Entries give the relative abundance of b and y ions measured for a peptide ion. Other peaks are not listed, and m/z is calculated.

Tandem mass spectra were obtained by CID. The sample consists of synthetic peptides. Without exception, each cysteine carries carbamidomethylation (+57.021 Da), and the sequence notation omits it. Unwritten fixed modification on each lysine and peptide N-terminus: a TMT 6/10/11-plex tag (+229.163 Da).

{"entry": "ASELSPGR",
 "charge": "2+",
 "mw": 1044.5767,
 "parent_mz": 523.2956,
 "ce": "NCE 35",
 "msms": [[175.119, 190, "y1"], [208.616, 20, "y4 2+"], [232.140, 40, "y2"], [301.207, 160, "b1"], [329.193, 230, "y3"], [388.239, 130, "b2"], [416.225, 160, "y4"], [517.282, 999, "b3"], [529.309, 470, "y5"], [630.366, 310, "b4"], [658.352, 80, "y6"], [717.398, 979, "b5"], [745.384, 380, "y7"], [814.451, 30, "b6"], [871.472, 310, "b7"]]}

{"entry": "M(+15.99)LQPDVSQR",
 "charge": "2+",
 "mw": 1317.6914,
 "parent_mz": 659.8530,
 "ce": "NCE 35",
 "msms": [[489.278, 999, "y4"], [490.290, 83, "b2"], [618.348, 250, "b3"], [701.358, 250, "y6"], [829.416, 83, "y7"], [830.428, 500, "b5"], [942.500, 166, "y8"]]}

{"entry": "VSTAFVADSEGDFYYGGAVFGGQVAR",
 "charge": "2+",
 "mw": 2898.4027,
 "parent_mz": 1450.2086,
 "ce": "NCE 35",
 "msms": [[416.271, 30, "b2"], [473.283, 40, "y4"], [517.318, 100, "b3"], [530.305, 30, "y5"], [587.326, 100, "y6"], [588.355, 310, "b4"], [734.394, 160, "y7"], [735.424, 519, "b5"], [833.463, 80, "y8"], [834.492, 450, "b6"], [904.500, 50, "y9"], [905.529, 240, "b7"], [961.521, 100, "y10"], [997.948, 30, "y19 2+"], [1018.543, 320, "y11"], [1020.556, 999, "b8"], [1033.466, 10, "y20 2+"], [1107.588, 90, "b9"], [1156.535, 30, "y22 2+"], [1181.606, 380, "y12"], [1192.053, 30, "y23 2+"], [1236.631, 240, "b10"], [1286.093, 20, "y25 2+"], [1293.652, 70, "b11"], [1344.670, 200, "y13"], [1408.679, 549, "b12"], [1491.738, 929, "y14"], [1555.748, 150, "b13"], [1606.765, 80, "y15"], [1663.786, 400, "y16"], [1718.811, 140, "b14"], [1792.829, 90, "y17"], [1879.861, 929, "y18"], [1881.874, 250, "b15"], [1938.896, 50, "b16"], [1994.888, 210, "y19"], [1995.917, 140, "b17"]]}

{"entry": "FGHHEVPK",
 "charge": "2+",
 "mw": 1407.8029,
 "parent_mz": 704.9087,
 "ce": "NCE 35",
 "msms": [[376.276, 160, "y1"], [377.239, 120, "b1"], [434.260, 70, "b2"], [468.748, 20, "b6 2+"], [473.328, 999, "y2"], [488.282, 20, "y6 2+"], [516.793, 30, "y7 2+"], [517.274, 150, "b7 2+"], [571.319, 440, "b3"], [572.397, 490, "y3"], [708.378, 30, "b4"], [837.421, 400, "b5"], [838.498, 390, "y5"], [936.489, 519, "b6"], [975.557, 80, "y6"], [1032.579, 140, "y7"], [1033.542, 60, "b7"]]}

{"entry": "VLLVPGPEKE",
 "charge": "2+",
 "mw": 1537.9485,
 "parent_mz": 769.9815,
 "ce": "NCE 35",
 "msms": [[329.239, 60, "b1"], [442.323, 110, "b2"], [443.248, 20, "y6 2+"], [505.318, 50, "y2"], [555.407, 350, "b3"], [654.475, 669, "b4"], [696.455, 60, "b9 2+"], [731.414, 40, "y4"], [751.528, 30, "b5"], [788.435, 50, "y5"], [808.549, 10, "b6"], [885.488, 999, "y6"], [984.556, 120, "y7"], [1034.645, 20, "b8"], [1097.640, 70, "y8"], [1210.724, 70, "y9"]]}

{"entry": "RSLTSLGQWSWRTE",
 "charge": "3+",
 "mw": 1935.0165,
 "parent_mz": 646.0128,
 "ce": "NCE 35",
 "msms": [[249.108, 24, "y2"], [344.221, 59, "b4 2+"], [386.271, 24, "b1"], [387.737, 36, "b5 2+"], [405.209, 24, "y3"], [432.704, 24, "y6 2+"], [444.279, 119, "b6 2+"], [472.790, 95, "b7 2+"], [473.303, 36, "b2"], [496.733, 24, "y7 2+"], [525.244, 36, "y8 2+"], [536.819, 214, "b8 2+"], [581.786, 214, "y9 2+"], [586.387, 48, "b3"], [591.289, 190, "y4"], [625.302, 226, "y10 2+"], [629.859, 202, "b9 2+"], [673.375, 71, "b10 2+"], [678.321, 166, "y5"], [687.435, 24, "b4"], [732.367, 107, "y12 2+"], [766.415, 59, "b11 2+"], [774.467, 48, "b5"], [775.884, 59, "y13 2+"], [844.465, 48, "b12 2+"], [864.400, 999, "y6"], [887.551, 107, "b6"], [894.989, 48, "b13 2+"], [944.573, 48, "b7"], [992.458, 24, "y7"], [1049.480, 59, "y8"], [1072.631, 48, "b8"]]}

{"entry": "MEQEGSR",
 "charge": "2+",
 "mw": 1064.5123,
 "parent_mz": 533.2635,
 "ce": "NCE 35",
 "msms": [[175.119, 160, "y1"], [262.151, 40, "y2"], [288.640, 20, "y5 2+"], [319.172, 739, "y3"], [361.211, 210, "b1"], [448.215, 60, "y4"], [490.253, 589, "b2"], [576.274, 400, "y5"], [618.312, 380, "b3"], [705.316, 220, "y6"], [747.354, 999, "b4"], [804.376, 260, "b5"], [891.408, 410, "b6"]]}

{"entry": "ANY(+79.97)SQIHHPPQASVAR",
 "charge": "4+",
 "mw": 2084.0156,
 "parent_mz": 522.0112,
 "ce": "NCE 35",
 "msms": [[175.119, 70, "y1"], [216.632, 10, "y4 2+"], [246.156, 40, "y2"], [301.207, 20, "b1"], [321.510, 10, "y9 3+"], [345.224, 70, "y3"], [364.706, 160, "y7 2+"], [367.197, 30, "y10 3+"], [404.891, 170, "y11 3+"], [413.233, 999, "y8 2+"], [415.250, 130, "b2"], [420.862, 60, "b8 3+"], [432.257, 200, "y4"], [447.578, 60, "y12 3+"], [453.213, 80, "b9 3+"], [476.588, 210, "y13 3+"], [481.762, 260, "y9 2+"], [485.564, 110, "b10 3+"], [503.294, 539, "y5"], [528.250, 80, "b11 3+"], [550.291, 210, "y10 2+"], [551.929, 90, "b12 3+"], [557.598, 50, "y14 3+"], [562.260, 180, "b7 2+"], [580.940, 50, "b13 3+"], [595.612, 40, "y15 3+"], [606.833, 210, "y11 2+"], [613.963, 70, "b14 3+"], [631.352, 949, "y6"], [637.642, 40, "b15 3+"], [658.280, 160, "b3"], [670.863, 50, "y12 2+"], [679.316, 50, "b9 2+"], [714.379, 20, "y13 2+"], [727.843, 50, "b10 2+"], [728.405, 70, "y7"], [745.312, 50, "b4"], [791.872, 30, "b11 2+"], [825.458, 160, "y8"], [827.390, 50, "b12 2+"], [870.906, 10, "b13 2+"], [873.371, 130, "b5"], [962.517, 10, "y9"], [986.455, 70, "b6"], [1123.514, 20, "b7"]]}

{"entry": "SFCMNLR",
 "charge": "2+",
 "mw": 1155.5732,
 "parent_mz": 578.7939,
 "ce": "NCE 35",
 "msms": [[175.119, 195, "y1"], [288.203, 87, "y2"], [317.202, 195, "b1"], [402.246, 43, "y3"], [464.271, 282, "b2"], [533.286, 673, "y4"], [624.301, 760, "b3"], [693.317, 261, "y5"], [755.342, 456, "b4"], [840.385, 391, "y6"], [869.385, 999, "b5"], [982.469, 586, "b6"]]}